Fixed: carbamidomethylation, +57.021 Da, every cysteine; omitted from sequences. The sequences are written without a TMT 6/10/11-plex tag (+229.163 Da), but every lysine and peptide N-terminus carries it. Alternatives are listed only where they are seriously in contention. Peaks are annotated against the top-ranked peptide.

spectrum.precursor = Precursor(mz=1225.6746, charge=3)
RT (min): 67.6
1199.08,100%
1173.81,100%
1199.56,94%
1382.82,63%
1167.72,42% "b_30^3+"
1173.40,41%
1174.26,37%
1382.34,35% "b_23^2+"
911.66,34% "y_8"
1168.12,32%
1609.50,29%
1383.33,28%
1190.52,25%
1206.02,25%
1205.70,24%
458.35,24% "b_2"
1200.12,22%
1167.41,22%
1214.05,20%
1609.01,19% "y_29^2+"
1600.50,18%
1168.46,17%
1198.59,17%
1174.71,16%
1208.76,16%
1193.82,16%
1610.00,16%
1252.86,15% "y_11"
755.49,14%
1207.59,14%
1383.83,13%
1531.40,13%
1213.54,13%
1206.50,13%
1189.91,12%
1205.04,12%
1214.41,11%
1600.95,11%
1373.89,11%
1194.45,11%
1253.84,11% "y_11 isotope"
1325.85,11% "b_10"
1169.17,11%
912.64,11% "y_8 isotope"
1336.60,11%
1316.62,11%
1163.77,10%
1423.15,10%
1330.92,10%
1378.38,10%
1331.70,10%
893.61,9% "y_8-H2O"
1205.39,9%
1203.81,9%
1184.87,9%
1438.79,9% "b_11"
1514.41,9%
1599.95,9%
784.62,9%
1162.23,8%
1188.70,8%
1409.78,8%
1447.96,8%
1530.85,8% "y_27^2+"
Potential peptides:
#1 IDGVEQLNNILVIGMTNRPDLIDEALLRPGR selected as M+1, probability 0.45
#2 IDGVEQLNN(+0.98)ILVIGMTNRPDLIDEALLRPGR, probability 0.05
Measured neutral mass: 3674.002 Da (M+1 peak)

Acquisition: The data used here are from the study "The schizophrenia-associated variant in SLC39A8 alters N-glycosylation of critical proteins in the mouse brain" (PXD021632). The sample was sourced from Mus musculus. Digested with trypsin. The fragmentation method was CID, and the measurements were made on Orbitrap Fusion Lumos. Low-resolution MS/MS; allow 0.5 m/z on fragment masses.